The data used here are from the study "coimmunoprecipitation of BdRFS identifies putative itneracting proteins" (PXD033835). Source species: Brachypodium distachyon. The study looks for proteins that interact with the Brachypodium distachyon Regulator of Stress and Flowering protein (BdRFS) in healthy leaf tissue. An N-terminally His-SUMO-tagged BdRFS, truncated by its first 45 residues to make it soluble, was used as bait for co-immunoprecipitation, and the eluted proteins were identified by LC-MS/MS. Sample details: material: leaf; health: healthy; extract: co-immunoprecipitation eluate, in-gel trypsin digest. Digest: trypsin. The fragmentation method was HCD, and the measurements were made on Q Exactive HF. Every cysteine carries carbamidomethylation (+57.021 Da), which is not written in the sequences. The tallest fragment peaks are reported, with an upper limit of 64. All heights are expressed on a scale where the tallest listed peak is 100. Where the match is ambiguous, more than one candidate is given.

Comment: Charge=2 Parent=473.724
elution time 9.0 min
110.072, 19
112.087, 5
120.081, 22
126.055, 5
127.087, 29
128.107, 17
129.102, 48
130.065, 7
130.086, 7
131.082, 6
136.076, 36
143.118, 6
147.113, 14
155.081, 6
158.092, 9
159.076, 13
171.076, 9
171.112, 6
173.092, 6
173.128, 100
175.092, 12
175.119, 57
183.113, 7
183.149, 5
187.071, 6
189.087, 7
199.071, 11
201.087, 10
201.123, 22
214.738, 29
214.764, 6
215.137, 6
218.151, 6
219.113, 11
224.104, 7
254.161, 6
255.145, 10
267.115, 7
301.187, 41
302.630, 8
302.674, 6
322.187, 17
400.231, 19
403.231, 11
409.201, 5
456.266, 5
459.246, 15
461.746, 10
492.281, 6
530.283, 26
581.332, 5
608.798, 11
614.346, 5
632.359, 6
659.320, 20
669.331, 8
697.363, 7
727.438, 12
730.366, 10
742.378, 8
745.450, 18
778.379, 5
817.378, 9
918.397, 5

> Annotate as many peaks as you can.
m/z 110.072: immonium H
m/z 112.087: immonium R-NH3
m/z 120.081: immonium F
m/z 158.092: y1-NH3
m/z 175.119: y1
m/z 189.087: a2
m/z 199.071: b2-H2O
m/z 322.187: y2
m/z 409.201: y7++
m/z 459.246: y3
m/z 530.283: y4
m/z 659.320: y5
m/z 730.366: y6

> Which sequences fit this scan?
ESAEAHFR, probability 0.99

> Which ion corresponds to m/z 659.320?
m/z 659.320 is due to y5, that is, the last 5 residues (EAHFR), charge 1+.

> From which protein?
Ribosomal protein (LOC100842737, I1HJY8), residues 152 to 159.